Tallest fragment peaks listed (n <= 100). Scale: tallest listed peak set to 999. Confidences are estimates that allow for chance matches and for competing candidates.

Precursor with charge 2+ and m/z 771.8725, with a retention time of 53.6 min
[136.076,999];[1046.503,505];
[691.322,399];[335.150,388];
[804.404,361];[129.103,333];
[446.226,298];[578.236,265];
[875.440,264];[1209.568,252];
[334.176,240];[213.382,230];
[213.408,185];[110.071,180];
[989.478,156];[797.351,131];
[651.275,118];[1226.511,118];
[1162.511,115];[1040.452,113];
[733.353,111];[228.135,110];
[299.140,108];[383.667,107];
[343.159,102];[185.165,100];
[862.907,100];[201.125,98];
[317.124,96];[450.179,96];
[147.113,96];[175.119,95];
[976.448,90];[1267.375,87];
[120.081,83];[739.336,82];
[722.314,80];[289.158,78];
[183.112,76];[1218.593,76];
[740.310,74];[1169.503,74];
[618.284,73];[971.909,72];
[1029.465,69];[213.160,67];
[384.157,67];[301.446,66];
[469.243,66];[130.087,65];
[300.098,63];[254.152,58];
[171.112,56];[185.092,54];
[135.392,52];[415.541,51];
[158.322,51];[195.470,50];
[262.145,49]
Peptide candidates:
- LGYYGNALIQDC[Carbamidomethyl]R: almost certain
Modifications: carbamidomethylation on C12
Elemental formula: C67H103N19O21S
Calculated mass: 1541.7297 Da
Precursor mass error: +0.5 ppm
Matched intensity: 52%
Bond coverage: 11 of 12
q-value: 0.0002
Species: Danio rerio
Peaks accounted for: 136.076 = immonium Y, 171.112 = b2, 175.119 = y1, 334.176 = b3, 335.150 = y2, 384.157 = int. GYY, 450.179 = y3, 578.236 = y4, 651.275 = b6-NH3, 691.322 = y5, 722.314 = b7-NH3, 739.336 = b7, 804.404 = y6, 875.440 = y7, 989.478 = y8, 1029.465 = y9-NH3, 1046.503 = y9, 1209.568 = y10

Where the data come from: The sample was prepared from Danio rerio. The sample: material: gastrointestinal tract. Cleaved with trypsin. Spectra were recorded on Q Exactive HF using HCD fragmentation.